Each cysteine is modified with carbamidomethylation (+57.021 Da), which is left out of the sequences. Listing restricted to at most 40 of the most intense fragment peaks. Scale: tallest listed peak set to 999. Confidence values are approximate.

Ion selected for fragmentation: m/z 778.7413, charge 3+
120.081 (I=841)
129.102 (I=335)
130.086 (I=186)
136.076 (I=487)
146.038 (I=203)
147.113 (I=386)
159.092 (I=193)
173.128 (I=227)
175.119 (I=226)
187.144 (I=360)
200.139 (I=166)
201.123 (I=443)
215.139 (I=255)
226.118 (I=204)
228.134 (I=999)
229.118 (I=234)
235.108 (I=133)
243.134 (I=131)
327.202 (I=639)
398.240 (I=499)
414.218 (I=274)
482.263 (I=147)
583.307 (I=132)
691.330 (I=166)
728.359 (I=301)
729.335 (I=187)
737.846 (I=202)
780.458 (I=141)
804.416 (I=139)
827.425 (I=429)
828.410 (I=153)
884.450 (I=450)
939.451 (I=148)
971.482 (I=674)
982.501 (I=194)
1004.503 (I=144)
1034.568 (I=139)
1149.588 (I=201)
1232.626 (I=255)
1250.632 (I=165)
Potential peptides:
#1 [Carbamyl]-ALVAIGTHDLDTLSGPFTYTAK | probable
Mods: carbamylation on the N-terminus
Elemental formula: C105H164N26O34
Monoisotopic mass: 2333.1903 Da
Error: +5.0 ppm
Explained intensity: 75%
Cleavages seen: 12 of 21
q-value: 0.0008
Species: Homo sapiens
Measured neutral mass: 2333.202 Da
Residues the ladder does not order: A1-L2, I5-L10, P16-F17, Y19-A21
Peaks accounted for: 228.134: b_2, 120.081: imm F, 971.482: y_9, 327.202: b_3, 398.240: b_4, 136.076: imm Y, 884.450: y_8, 201.123: y_2-NH3, 827.425: y_7, 147.113: y_1, 187.144: internal TL-CO, 129.102: y_1-H2O, 414.218: y_7 2+, 1232.626: b_12-H2O, 215.139: internal TL, 229.118: internal DL, 1149.588: b_11, 130.086: y_1-NH3, 200.139: a_2, 1250.632: b_12, 482.263: y_4, 1004.503: y_19 2+, 1034.568: b_10, 583.307: y_5

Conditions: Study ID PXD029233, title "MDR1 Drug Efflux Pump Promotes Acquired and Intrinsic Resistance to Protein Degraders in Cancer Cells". The sample originates from Homo sapiens. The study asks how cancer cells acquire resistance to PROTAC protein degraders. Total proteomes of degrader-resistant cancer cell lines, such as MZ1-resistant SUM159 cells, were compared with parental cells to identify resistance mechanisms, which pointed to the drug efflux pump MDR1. Recorded for this sample: strain: SUM159; material: cancer cells; resistance: MZ1-resistant; extract: total proteome. Proteins were digested with trypsin. Fragmentation was carried out by HCD.